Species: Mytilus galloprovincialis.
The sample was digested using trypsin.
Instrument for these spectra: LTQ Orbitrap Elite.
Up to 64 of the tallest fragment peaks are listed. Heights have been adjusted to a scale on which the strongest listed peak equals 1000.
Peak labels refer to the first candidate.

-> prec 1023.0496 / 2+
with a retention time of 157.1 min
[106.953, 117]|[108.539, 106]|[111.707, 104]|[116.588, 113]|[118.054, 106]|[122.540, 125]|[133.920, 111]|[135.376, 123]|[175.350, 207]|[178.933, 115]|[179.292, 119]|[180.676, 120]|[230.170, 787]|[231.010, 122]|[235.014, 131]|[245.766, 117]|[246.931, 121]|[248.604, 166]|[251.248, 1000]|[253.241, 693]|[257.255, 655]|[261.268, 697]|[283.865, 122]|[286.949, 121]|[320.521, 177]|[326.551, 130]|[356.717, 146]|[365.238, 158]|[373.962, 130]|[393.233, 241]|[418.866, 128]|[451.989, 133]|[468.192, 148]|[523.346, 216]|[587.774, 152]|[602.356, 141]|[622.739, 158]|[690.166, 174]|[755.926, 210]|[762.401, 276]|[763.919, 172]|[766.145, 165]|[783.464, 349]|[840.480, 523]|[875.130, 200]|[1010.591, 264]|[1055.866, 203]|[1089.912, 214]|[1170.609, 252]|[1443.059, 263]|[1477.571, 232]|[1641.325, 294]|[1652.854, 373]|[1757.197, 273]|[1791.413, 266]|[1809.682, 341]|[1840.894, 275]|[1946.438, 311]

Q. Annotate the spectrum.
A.
- 230.170: cleaved tag
- 365.238: a1
- 393.233: b1
- 523.346: y2
- 762.401: b5
- 783.464: y4
- 840.480: y5
- 1010.591: y7
- 1170.609: y8
- 1652.854: y13

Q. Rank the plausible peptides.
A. [TMT6plex]-YPTGNIC[Carbamidomethyl]GIGPYFK[TMT6plex]
Posterior probability: 0.99
Runners-up: none in contention